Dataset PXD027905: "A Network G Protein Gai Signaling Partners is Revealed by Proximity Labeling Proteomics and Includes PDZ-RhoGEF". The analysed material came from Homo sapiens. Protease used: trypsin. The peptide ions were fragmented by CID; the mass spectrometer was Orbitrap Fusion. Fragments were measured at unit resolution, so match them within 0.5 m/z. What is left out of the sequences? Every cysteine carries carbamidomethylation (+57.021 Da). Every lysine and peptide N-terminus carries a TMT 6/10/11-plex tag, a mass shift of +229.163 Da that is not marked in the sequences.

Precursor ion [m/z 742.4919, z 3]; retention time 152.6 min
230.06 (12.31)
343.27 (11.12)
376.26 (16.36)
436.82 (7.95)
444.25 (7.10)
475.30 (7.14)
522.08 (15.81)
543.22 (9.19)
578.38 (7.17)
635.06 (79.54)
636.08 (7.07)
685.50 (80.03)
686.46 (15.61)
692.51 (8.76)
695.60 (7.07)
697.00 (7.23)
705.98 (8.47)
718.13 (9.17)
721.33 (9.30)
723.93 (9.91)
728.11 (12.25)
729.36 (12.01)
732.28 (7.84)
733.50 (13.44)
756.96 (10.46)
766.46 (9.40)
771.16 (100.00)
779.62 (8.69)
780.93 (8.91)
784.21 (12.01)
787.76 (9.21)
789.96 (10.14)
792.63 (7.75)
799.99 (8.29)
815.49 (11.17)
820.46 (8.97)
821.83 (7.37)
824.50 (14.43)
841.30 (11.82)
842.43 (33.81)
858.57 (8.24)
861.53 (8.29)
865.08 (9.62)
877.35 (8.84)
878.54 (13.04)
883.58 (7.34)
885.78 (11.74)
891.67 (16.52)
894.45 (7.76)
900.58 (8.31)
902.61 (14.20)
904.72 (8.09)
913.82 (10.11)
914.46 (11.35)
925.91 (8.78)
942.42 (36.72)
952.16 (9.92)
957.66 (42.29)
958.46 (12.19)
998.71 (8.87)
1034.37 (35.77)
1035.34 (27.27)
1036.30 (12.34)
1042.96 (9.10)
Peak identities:
376.26: y1+
475.30: y2+
685.50: y4+
522.08: y5++
578.38: y6++
635.06: y7++
692.51: y8++
891.67: y11++
942.42: y12++
343.27: b1+
444.25: b2+
543.22: b3+
729.36: b4+
957.66: b6+
771.16: b9++
925.91: b12++
824.50: b5-H2O+
842.43: b5+ or y10++
686.46: y4+ 13C
Proposed peptide: ITVWLDLLKPIVK
Confidence: 0.99
Other candidates: n/a
Theoretical neutral mass: 2224.4531 Da; Error: +0.3 ppm; Intensity explained: 52%; Backbone bonds with an ion: 11 of 12; Neutral mass: 2224.454 Da